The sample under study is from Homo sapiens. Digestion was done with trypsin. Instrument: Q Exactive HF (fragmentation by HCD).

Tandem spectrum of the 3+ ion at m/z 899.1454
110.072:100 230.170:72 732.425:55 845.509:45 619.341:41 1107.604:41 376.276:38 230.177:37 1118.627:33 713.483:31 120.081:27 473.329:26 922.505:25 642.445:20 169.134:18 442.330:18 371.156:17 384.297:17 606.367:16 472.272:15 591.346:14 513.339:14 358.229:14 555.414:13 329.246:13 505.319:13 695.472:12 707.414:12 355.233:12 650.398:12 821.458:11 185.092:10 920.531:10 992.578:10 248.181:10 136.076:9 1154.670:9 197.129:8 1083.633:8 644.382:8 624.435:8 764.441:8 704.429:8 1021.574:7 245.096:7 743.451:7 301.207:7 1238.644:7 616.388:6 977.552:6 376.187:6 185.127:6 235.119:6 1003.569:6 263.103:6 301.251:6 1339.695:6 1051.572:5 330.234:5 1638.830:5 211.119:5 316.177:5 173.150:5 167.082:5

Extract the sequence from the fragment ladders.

The neutral mass calculated from the precursor m/z 899.1454 and charge 3+ is 2694.414 Da.

y ions: C-terminus first, starting mass water plus a proton (19.018):
y1 376.276: +357.258 = K(+229.16)
y2 505.319: +129.043 = E
y3 606.367: +101.048 = T
y4 707.414: +101.047 = T
y5 821.458: +114.044 = N
y6 922.505: +101.047 = T
y7 1021.574: +99.069 = V
y8 1118.627: +97.053 = P
Interval from the last y ion to the full peptide (MH+): 1576.79 = an unresolved gap

b series, reading in from the N-terminus, initial value a proton (1.007):
b1 358.229: +357.222 = Q with the terminal +229.16
b2 472.272: +114.043 = N
b3 619.341: +147.069 = F
b4 732.425: +113.084 = L/I
b5 845.509: +113.084 = L/I
b6 992.578: +147.069 = F
b7 1107.604: +115.026 = D
b8 1238.644: +131.040 = M
b9 1339.695: +101.051 = T

Joining the ladders at b 1339.695 and y 1118.627: 238.11 = perhaps H + T (order unknown)

Sequence with mass gaps: [+229.1629]-QNFLLFDMT{238.11}PVTNTTEK[+229.1629]. Each L may be isoleucine.

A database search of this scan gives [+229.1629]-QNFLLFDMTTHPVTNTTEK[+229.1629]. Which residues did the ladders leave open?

The gap of 238.11 is TH, calculated 238.107.
Its calculated mass is 2694.409 Da, and the precursor gives 2694.414.

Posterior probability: 99%
Marked peaks: {"immonium H": 110.072, "immonium F": 120.081, "int PV-28": 169.134, "int PV": 197.129, "cleaved tag": 230.170, "int HP": 235.119, "int FD": 263.103, "a1": 330.234, "b1": 358.229, "int LFD": 376.187, "y1": 376.276, "b2": 472.272, "y2": 505.319, "a3": 591.346, "y3": 606.367, "b3": 619.341, "a4": 704.429, "y4": 707.414, "b4": 732.425, "y5": 821.458, "b5": 845.509, "y6": 922.505, "b6": 992.578, "y7-18": 1003.569, "y7": 1021.574, "b7": 1107.604, "y8": 1118.627, "b8": 1238.644, "b9": 1339.695}